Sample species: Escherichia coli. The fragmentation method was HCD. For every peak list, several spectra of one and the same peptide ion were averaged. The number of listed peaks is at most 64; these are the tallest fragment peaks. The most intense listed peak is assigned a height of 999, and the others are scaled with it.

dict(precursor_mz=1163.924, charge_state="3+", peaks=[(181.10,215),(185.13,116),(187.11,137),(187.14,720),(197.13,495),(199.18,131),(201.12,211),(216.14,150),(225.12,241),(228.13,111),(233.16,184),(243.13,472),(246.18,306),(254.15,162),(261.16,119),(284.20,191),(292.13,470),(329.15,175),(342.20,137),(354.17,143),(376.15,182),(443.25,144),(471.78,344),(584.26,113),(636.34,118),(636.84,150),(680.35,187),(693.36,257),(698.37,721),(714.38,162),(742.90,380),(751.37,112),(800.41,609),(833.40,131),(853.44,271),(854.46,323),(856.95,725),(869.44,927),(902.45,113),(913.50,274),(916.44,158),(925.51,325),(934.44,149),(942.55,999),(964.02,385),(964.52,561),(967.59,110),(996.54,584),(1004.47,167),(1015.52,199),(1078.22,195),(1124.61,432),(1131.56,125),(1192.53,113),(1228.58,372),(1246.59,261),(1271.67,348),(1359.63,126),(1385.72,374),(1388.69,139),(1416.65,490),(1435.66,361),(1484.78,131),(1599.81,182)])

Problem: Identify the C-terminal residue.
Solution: That is lysine (K).

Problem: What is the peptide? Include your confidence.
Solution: ELEETIRPYDM[Oxidation]GITLLDVNFQAARPPEEVK
ID confidence: secure
Alternatives: n/a

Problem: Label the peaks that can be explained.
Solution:
mz,ion
246.18,y2
698.37,y6
854.46,y7
925.51,y8
996.54,y9
1124.61,y10
1271.67,y11
636.34,y11^2
1385.72,y12
693.36,y12^2
1484.78,y13
742.90,y13^2
1599.81,y14
800.41,y14^2
856.95,y15^2
913.50,y16^2
964.02,y17^2
243.13,b2
1131.56,b9
1246.59,b10
225.12,b2-H2O
354.17,b3-H2O
584.26,b5-H2O
853.44,b7-H2O
1228.58,b10-H2O
329.15,internal DVN
342.20,internal LLD
376.15,internal PYD
443.25,internal TLLD
636.84,y11^2+i
964.52,y17^2+i